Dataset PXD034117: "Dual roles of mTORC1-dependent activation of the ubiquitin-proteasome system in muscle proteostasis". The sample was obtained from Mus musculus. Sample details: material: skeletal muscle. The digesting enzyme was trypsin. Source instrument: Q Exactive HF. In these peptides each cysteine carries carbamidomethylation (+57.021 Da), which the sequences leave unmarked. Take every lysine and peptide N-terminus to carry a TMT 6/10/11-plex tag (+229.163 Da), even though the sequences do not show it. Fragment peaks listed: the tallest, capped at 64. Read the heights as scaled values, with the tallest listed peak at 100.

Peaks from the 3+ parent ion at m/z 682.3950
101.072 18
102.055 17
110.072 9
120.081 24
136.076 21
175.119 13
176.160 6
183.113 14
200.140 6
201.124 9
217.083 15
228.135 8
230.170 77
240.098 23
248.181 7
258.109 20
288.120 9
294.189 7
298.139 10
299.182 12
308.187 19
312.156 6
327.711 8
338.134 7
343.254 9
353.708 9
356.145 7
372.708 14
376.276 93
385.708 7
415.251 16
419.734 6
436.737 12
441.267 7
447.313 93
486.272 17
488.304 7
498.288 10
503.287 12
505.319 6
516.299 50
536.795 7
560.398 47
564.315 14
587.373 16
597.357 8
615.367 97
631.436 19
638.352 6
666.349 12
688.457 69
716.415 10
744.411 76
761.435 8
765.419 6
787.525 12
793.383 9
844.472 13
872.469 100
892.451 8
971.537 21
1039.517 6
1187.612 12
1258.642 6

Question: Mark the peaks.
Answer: 376.28 y1 | 447.31 y2 | 560.40 y3 | 631.44 y4 | 688.46 y5 | 787.53 y6 | 415.25 b2 | 516.30 b3 | 615.37 b4 | 744.41 b5 | 872.47 b6 | 971.54 b7 | 1187.61 b9 | 1258.64 b10 | 498.29 b3-H2O | 597.36 b4-H2O | 488.30 a3 | 587.37 a4 | 716.42 a5 | 844.47 a6 | 183.11 int(TV-H2O) | 200.14 int(QV-CO) | 201.12 int(TV) | 217.08 int(TN(+0.98)) | 228.14 int(QV) | 240.10 int(EQ-H2O) | 258.11 int(EQ) | 288.12 int(TN(+0.98)A) | 101.07 imm. Q | 102.06 imm. E | 230.17 whole tag

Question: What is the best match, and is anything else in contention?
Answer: GQTVEQVTN(+0.98)AVGALAK [confident]

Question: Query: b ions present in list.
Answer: b2, b3, b4, b5, b6, b7, b9 and b10.

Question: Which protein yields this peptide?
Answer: Myosin-2 (Myh2, G3UW82), residues 417 to 432.